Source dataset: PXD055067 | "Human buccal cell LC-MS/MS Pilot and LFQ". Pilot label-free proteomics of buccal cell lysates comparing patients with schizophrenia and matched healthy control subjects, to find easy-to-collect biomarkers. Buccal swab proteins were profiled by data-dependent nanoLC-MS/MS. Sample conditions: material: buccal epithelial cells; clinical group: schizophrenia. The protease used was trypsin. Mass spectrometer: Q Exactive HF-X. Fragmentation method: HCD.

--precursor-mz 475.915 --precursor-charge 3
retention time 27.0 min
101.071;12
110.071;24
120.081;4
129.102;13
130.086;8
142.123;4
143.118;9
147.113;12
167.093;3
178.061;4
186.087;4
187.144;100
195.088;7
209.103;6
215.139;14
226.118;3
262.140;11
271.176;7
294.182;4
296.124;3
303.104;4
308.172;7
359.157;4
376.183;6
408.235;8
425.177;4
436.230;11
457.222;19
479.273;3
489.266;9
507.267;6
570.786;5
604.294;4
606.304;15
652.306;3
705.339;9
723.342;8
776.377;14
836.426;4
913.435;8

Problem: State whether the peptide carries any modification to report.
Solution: No, there is none to report.

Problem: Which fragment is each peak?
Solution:
* 147.113 = y1
* 262.140 = y2
* 376.183 = y3
* 489.266 = y4
* 604.294 = y5
* 705.339 = y6
* 776.377 = y7
* 913.435 = y8
* 457.222 = y8++
* 570.786 = y11++
* 606.304 = y12++
* 215.139 = b2
* 129.102 = y1-H2O
* 130.086 = y1-NH3
* 359.157 = y3-NH3
* 187.144 = a2
* 186.087 = internal AGG
* 209.103 = internal HA
* 308.172 = internal GIH
* 425.177 = internal HATD
* 110.071 = H immonium

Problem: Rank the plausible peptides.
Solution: TLAGGIHATDLNDK
Match probability: 0.99

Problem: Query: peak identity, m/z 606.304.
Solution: The peak at m/z 606.304 comes from y12++, that is, the last 12 residues (AGGIHATDLNDK), charge 2+.

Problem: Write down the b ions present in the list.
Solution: b2.

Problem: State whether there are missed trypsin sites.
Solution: No missed cleavages.